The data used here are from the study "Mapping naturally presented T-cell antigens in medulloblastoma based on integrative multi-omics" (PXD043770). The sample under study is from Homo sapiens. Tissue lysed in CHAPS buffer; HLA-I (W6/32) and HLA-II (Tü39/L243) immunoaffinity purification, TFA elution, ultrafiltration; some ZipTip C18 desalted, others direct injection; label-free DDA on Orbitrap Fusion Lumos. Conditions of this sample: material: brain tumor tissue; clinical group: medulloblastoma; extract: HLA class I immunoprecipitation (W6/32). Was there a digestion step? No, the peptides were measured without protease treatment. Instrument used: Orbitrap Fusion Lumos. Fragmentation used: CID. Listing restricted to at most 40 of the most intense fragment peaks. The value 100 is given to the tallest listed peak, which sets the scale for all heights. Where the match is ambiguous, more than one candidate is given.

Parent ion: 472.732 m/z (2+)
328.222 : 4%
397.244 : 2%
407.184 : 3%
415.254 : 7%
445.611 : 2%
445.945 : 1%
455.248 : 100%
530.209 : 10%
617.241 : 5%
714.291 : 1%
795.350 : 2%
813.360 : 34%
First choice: SPDTESPVL, almost certain, 99%
Modified residues: none
Elemental formula: C40H65N9O17
Calculated mass: 943.4498 Da
Intensity explained: 38%
Backbone bonds with an ion: 4 of 8
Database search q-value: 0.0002
Protein: Pericentriolar material 1 protein (PCM1, Q15154)
Position in protein: 1935-1943
Neutral mass: 943.449 Da
Residues the ladder does not order: S1-E5
Identified fragments: b8 813.360 | b5 530.209 | y4 415.254 | b6 617.241 | y3 328.222 | y4-H2O 397.244 | b8-H2O 795.350 | b7 714.291